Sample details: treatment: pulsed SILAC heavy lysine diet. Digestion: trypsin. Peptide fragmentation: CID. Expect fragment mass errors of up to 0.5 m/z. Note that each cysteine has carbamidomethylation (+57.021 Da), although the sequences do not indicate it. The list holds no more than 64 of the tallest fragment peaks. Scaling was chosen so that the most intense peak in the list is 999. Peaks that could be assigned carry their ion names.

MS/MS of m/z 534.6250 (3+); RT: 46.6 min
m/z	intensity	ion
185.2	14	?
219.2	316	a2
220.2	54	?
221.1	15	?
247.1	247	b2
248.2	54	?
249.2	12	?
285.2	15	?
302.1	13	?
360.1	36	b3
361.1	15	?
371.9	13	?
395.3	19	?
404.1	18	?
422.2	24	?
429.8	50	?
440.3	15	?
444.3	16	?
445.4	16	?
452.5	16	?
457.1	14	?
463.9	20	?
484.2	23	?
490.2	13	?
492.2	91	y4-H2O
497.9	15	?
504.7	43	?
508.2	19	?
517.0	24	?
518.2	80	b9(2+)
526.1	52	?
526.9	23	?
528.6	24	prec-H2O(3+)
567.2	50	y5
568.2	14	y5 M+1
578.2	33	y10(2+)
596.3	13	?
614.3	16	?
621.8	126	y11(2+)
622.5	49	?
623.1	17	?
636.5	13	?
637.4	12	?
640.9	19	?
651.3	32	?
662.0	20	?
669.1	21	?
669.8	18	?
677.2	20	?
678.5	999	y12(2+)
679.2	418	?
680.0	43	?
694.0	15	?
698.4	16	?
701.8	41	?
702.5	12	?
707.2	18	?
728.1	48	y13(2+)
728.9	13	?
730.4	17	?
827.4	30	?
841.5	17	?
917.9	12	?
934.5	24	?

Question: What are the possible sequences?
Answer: FVLSSGK[+6.0201]FYGDLEK[+6.0201]
Confidence in the match: 99%
Could also be: none

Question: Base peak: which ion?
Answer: Ion: y12(2+). m/z: 678.5. Corresponds to the last 12 residues (LSSGKFYGDLEK), charge 2+.

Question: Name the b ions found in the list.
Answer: b2, b3 and b9.

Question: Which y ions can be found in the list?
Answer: y5, y10, y11, y12 and y13.

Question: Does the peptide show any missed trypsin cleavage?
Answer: No, none.